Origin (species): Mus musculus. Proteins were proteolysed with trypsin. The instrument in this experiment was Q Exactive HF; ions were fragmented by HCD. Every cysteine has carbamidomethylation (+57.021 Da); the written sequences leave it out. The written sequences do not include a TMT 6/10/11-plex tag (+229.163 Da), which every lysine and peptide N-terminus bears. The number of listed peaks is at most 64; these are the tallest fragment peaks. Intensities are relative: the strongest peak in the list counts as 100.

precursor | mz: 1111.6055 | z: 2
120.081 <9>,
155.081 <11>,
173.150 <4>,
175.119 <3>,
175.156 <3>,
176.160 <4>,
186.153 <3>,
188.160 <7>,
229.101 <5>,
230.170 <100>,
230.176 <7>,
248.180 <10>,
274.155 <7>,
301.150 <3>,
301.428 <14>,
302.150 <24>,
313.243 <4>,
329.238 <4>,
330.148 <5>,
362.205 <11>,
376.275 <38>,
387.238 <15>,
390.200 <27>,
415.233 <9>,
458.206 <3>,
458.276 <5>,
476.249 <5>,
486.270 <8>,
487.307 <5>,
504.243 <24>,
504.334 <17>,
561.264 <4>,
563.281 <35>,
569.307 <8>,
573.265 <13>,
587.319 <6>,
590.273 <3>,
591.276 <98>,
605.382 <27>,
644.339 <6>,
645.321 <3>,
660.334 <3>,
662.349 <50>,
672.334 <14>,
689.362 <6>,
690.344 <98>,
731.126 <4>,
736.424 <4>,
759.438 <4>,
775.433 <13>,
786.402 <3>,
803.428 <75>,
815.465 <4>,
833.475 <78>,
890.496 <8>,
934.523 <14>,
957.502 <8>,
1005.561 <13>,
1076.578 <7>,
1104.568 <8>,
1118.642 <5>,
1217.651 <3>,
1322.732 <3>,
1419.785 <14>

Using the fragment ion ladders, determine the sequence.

The precursor is at m/z 1111.6055, its charge is 2+, and its neutral mass is 2221.196 Da.

y ladder as read from the C-terminus, with water plus a proton (19.018) as the base:
y1 376.275: +357.257 = K(+229.16)
y2 504.334: +128.059 = Q
y3 605.382: +101.048 = T
y4 736.424: +131.042 = M
y5 833.475: +97.051 = P
y6 934.523: +101.048 = T
y7 1005.561: +71.038 = A
y8 1118.642: +113.081 = L/I
y10 1322.732: +204.090 = a gap that could be F + G
y11 1419.785: +97.053 = P
Gap from the last y ion to MH+: 802.42 = residues not identified by this step

We read the b series from the N-terminus, starting from a proton (1.007):
b1 390.200: +389.193 = C(+57.02) with the terminal +229.16
b2 504.243: +114.043 = N
b3 591.276: +87.033 = S
b4 690.344: +99.068 = V
b5 803.428: +113.084 = L/I
b7 957.502: +154.074 = a gap that could be G + P
b8 1104.568: +147.066 = F
b9 1217.651: +113.083 = L/I

Across the two ladders, b 957.502 to the complement of y 1322.732: 57.02 = G

The matched sequence, CNSVLPGFIATPMTQK, has a theoretical mass of 2221.200 Da. The masses do not tell L from I, so that choice is not read from the ladders.

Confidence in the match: 0.99
Fragment assignments: 376.275 (y1) | 504.334 (y2) | 605.382 (y3) | 736.424 (y4) | 833.475 (y5) | 934.523 (y6) | 1005.561 (y7) | 1118.642 (y8) | 1322.732 (y10) | 1419.785 (y11) | 390.200 (b1) | 504.243 (b2) | 591.276 (b3) | 690.344 (b4) | 803.428 (b5) | 957.502 (b7) | 1104.568 (b8) | 1217.651 (b9) | 487.307 (y2-NH3) | 815.465 (y5-H2O) | 573.265 (b3-H2O) | 672.334 (b4-H2O) | 786.402 (b5-NH3) | 362.205 (a1) | 476.249 (a2) | 563.281 (a3) | 662.349 (a4) | 775.433 (a5) | 1076.578 (a8) | 155.081 (PG internal) | 229.101 (PM internal) | 301.150 (NSV internal) | 302.150 (PGF internal) | 330.148 (TPM internal) | 415.233 (LPGF internal) | 458.206 (PMTQ internal) | 486.270 (PGFIA internal) | 587.319 (PGFIAT internal) | 120.081 (imm. F) | 230.170 (tag ion)